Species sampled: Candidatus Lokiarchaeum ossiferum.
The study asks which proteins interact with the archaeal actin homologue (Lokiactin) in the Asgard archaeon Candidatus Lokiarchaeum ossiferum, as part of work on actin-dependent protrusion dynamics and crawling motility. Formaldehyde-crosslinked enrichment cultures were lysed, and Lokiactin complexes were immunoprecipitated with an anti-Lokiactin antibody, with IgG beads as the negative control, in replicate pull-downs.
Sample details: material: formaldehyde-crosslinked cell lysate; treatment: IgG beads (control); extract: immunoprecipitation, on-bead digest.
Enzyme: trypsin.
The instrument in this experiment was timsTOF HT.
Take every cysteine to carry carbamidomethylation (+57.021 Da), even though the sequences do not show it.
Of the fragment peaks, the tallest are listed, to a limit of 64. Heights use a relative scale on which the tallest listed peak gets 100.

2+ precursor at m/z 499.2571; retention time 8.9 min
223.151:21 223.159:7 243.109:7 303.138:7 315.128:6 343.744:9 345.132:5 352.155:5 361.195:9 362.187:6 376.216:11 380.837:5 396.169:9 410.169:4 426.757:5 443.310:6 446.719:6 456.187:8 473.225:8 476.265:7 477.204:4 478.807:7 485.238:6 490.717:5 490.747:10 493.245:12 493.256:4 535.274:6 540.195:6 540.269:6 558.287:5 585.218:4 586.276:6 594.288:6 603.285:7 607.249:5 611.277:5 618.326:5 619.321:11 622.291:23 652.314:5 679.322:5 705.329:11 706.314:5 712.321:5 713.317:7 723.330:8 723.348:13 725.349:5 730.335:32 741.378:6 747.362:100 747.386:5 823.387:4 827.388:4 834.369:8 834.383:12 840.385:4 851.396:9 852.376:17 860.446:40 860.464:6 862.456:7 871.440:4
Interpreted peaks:
376.216,y3+ +TQK
747.362,y6+ +QNE
860.446,y7+ +I
493.256,b4+
622.291,b5+ +E
723.348,b6+ +T
851.396,b7+ +Q
730.335,y6-NH3+
361.195,b3-H2O+
362.187,b3-NH3+
303.138,b5-NH3++
705.329,b6-H2O+
706.314,b6-NH3+
834.369,b7-NH3+
223.159,a2+
490.747,precursor-NH3++
243.109,int QN
485.238,int IQNE
Peptide candidates:
1) HIQNETQK (secure, 99%)
PTMs: none | Matched intensity: 50% | Cleavages seen: 6 of 7 | From protein: Methylene-tetrahydrofolate reductase C-terminal-like domain-containing protein (NEF87_002407, A0ABY6HTC0) | Precursor neutral mass: 996.500 Da